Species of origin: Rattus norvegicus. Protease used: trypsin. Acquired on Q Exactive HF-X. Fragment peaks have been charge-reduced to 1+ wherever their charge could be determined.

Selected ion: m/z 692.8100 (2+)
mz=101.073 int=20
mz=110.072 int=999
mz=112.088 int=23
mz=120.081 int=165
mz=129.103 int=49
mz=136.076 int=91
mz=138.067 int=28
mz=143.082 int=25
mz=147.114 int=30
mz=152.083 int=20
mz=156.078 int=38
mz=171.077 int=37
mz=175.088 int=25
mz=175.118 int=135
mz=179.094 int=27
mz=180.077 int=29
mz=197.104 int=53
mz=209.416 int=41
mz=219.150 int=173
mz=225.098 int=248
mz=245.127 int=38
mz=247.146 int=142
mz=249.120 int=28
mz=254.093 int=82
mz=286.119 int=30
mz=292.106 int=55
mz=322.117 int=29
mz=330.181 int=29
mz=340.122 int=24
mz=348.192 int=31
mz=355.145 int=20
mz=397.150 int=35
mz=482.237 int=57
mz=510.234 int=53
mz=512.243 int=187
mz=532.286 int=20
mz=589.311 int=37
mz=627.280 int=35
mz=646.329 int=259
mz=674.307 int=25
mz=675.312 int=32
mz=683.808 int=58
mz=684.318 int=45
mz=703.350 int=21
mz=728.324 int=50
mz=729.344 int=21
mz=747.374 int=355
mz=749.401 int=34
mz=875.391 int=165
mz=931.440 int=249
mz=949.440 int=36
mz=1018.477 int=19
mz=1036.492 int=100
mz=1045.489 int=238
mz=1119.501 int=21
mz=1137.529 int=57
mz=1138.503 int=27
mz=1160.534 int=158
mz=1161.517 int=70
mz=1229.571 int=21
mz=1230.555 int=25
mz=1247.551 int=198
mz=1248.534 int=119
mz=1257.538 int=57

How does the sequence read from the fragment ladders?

The neutral mass of the precursor (m/z 692.8100, 2+) is 1383.605 Da.

Stepping through the y ions from the C-terminus, beginning from water plus a proton (19.018):
y1 175.118: +156.100 = R
y ion 512.243: +337.125 = a gap of unknown composition
y ion 627.280: +115.037 = D
y ion 728.324: +101.044 = T
y ion 875.391: +147.067 = F
y ion 1045.489: +170.098 = a gap that may be A + V, or G + L/I (this step gives no order)
y ion 1160.534: +115.045 = D
y ion 1247.551: +87.017 = S
Subtract the last y ion from the whole peptide (MH+): 137.06 = H

b ions, from the N-terminus, starting at a proton (1.007):
b2 225.098: +224.091 = a gap that may be H + S (this step gives no order)
b3 340.122: +115.024 = D
b4 397.150: +57.028 = G
b5 510.234: +113.084 = L/I

So far the sequence reads HSDGLFTD(337.125 Da)R, with masses in place of the unread parts. Any L could be I.

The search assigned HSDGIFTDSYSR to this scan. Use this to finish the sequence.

337.125: SYS, 337.127 by calculation
Calculated mass 1383.606 Da; observed 1383.605 Da.

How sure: firm
Fragment annotation: 110.072 H immonium, 112.088 R-NH3 immonium, 120.081 F immonium, 136.076 Y immonium, 175.118 y1, 197.104 a2, 225.098 b2, 245.127 y2-NH3, 322.117 b3-H2O, 340.122 b3, 397.150 b4, 482.237 a5, 510.234 b5, 512.243 y4, 627.280 y5, 683.808 precursor-H2O²⁺, 728.324 y6, 875.391 y7, 1045.489 y9, 1160.534 y10, 1247.551 y11